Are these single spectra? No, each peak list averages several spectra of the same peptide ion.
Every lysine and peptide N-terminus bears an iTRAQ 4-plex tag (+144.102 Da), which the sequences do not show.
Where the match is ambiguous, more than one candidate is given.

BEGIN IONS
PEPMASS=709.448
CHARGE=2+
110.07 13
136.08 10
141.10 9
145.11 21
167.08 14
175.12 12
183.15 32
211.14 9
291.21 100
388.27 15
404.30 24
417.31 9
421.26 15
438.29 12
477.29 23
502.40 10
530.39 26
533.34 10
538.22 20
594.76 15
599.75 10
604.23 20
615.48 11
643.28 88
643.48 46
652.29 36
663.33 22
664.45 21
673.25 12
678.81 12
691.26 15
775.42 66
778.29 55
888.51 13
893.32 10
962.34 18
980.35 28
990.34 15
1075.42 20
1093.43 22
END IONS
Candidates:
- KLLPSNWK [99%]
Modifications: only the fixed ones
Elemental formula: C59[13C]9H112N15[15N]3O14
Calculated monoisotopic mass: 1416.8818 Da
Backbone bonds with an ion: 5 of 7
Peak labels: 145.11 (cleaved tag) | 291.21 (y1) | 417.31 (b1) | 477.29 (y2) | 502.40 (a2) | 530.39 (b2) | 615.48 (a3) | 643.48 (b3) | 775.42 (y5) | 888.51 (y6)

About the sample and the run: The sample is from Plasmodium falciparum. These are HCD spectra.